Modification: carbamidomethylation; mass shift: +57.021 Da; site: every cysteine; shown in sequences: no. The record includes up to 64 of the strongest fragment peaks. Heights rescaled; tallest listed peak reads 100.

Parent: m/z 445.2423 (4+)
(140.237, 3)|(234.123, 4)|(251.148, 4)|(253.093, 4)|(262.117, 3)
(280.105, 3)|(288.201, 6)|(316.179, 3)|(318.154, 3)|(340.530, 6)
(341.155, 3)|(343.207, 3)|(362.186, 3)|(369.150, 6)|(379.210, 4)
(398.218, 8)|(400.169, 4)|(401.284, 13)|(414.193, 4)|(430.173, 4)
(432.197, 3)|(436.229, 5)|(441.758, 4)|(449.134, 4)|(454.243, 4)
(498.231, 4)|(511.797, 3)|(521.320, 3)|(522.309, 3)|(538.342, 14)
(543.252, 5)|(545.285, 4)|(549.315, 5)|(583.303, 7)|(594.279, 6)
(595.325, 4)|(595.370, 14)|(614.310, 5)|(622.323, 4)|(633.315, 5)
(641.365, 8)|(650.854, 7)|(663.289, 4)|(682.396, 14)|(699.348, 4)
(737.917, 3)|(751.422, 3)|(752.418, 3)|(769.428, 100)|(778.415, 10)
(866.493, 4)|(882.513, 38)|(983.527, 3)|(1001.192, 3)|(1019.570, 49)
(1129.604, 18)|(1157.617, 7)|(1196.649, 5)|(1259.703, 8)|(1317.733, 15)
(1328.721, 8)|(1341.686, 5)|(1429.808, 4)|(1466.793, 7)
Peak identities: 288.201 = y2 +LR; 401.284 = y3 +L; 538.342 = y4 +H; 595.370 = y5 +G; 682.396 = y6 +S; 769.428 = y7 +S; 882.513 = y8 +L; 441.758 = y8 2+; 1019.570 = y9 +H; 340.530 = y9 3+; 1317.733 = y12 +GLQ; 521.320 = y4-NH3; 751.422 = y7-H2O; 1129.604 = y10-H2O; 650.854 = y12-NH3 2+; 234.123 = NF-CO internal; 251.148 = HL internal; 262.117 = NF internal; 369.150 = SSGH internal; 379.210 = LQH internal; 436.229 = GLQH internal
Rank 1: AQNFGLQHLSSGHLLR
Certainty: secure, 99%
Mods: none
Formula: C78H124N26O22
Calculated mass: 1776.9383 Da
Precursor error: +1.0 ppm
Share of listed intensity explained: 62%
Cleavages seen: 9 of 15
From protein: Adenylate kinase 4, mitochondrial (Ak4, Q9WUR9)
Species: Mus musculus
Measured neutral mass: 1776.940 Da

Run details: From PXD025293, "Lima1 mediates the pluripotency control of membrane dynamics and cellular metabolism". Source species: Mus musculus. Sample conditions: treatment: proximity-dependent biotinylation of Lima1 interactors; extract: anti-biotin antibody enrichment of biotinylated peptides. For digestion, trypsin was used. Data were collected on timsTOF Pro. Peaks come from MaxQuant's processed lists, in which most multiply charged fragments are given as 1+.